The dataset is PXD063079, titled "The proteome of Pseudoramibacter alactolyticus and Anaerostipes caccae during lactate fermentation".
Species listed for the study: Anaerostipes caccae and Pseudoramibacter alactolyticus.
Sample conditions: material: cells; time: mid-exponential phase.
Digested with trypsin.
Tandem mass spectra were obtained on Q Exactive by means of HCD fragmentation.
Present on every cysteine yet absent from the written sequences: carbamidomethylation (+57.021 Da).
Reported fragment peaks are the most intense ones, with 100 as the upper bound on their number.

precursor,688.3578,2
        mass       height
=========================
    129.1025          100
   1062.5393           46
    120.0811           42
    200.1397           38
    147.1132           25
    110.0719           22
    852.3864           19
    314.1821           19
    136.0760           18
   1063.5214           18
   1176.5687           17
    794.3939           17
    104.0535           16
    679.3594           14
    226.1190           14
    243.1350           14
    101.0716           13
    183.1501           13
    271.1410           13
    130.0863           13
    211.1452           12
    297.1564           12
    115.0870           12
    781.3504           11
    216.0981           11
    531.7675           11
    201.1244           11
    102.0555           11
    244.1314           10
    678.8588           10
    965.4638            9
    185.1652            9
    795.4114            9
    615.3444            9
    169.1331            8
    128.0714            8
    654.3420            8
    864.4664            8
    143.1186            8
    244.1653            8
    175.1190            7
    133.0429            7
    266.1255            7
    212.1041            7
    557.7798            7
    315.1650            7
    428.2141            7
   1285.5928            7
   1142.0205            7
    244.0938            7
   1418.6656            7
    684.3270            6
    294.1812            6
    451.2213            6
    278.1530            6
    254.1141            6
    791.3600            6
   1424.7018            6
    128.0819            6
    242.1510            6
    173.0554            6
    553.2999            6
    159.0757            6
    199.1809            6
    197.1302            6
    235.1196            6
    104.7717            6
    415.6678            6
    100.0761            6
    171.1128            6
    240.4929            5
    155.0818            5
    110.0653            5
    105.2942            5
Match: AKNPLAAAETMMK
Estimated confidence: high, 99%
Monoisotopic mass: 1374.6999 Da
Explained intensity: 42%
Bond coverage: 7 of 12
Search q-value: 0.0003
Residues the ladder does not order: A1-K2, A7-M11
Annotated peaks: 102.0555 immonium E | 104.0535 immonium M | 129.1025 y1-H2O | 130.0863 y1-NH3 | 147.1132 y1 | 200.1397 b2 | 278.1530 y2 | 297.1564 b3-NH3 | 314.1821 b3 | 531.7675 y10²⁺ | 553.2999 int PLAAAE | 679.3594 p-H2O²⁺ | 781.3504 y7 | 852.3864 y8 | 965.4638 y9 | 1062.5393 y10 | 1176.5687 y11